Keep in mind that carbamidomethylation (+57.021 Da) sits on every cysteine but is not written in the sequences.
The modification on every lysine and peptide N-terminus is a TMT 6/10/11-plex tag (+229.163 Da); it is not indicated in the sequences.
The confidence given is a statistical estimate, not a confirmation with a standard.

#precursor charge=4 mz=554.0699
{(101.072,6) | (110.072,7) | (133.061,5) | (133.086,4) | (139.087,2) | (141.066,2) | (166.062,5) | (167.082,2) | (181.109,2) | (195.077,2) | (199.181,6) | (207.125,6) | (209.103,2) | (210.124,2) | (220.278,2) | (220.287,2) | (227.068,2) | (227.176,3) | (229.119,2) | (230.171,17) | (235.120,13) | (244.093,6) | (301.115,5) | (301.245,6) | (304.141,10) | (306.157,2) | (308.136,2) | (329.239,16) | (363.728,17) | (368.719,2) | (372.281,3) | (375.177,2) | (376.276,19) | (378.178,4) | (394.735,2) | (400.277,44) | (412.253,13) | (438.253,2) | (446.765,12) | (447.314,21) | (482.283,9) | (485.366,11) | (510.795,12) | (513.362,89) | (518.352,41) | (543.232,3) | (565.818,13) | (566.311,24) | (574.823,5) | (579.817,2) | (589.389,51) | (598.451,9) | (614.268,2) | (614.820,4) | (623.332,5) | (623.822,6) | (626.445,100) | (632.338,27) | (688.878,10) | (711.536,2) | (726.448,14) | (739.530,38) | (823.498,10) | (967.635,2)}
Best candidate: VALLLLDQGAS(ph)PHAAAK, 0.99
Molecular formula: C91[13C]8H168N23[15N]2O29P; Calculated monoisotopic mass: 2212.2386 Da; Matched intensity: 85%; Backbone bonds with an ion: 12 of 16; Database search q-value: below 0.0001; Organism: Mus musculus; Measured neutral mass: 2212.250 Da; Residues whose order the peaks leave open: L6-D7, Q8-S11
Fragment annotation: y1 = 376.276, y2 = 447.314, y3 = 518.352, y4 = 589.389, y5 = 726.448, y5++ = 363.728, y6 = 823.498, y6++ = 412.253, b1 = 329.239, b2 = 400.277, b3 = 513.362, b4 = 626.445, b5 = 739.530, b7 = 967.635, y7-H3PO4++ = 446.765, y8-H3PO4++ = 482.283, y9-H3PO4++ = 510.795, y10-H3PO4++ = 574.823, y11-H3PO4++ = 632.338, y12-H3PO4++ = 688.878, a1 = 301.245, a2 = 372.281, a3 = 485.366, a4 = 598.451, a5 = 711.536, HA-CO internal = 181.109, LL-CO internal = 199.181, PH-CO internal = 207.125, HA internal = 209.103, LL internal = 227.176, LD internal = 229.119, PH internal = 235.120, DQ internal = 244.093, DQG internal = 301.115, PHA internal = 306.157, imm. Q = 101.072, imm. H = 110.072, tag ion = 230.171

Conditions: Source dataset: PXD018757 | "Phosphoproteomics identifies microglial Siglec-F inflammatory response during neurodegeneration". Species of origin: Mus musculus. Conditions of this sample: method: TMT labelled, phosphopeptide enrichment, LC-MS/MS. The peptides result from digestion with trypsin. Precursor fragmentation: HCD.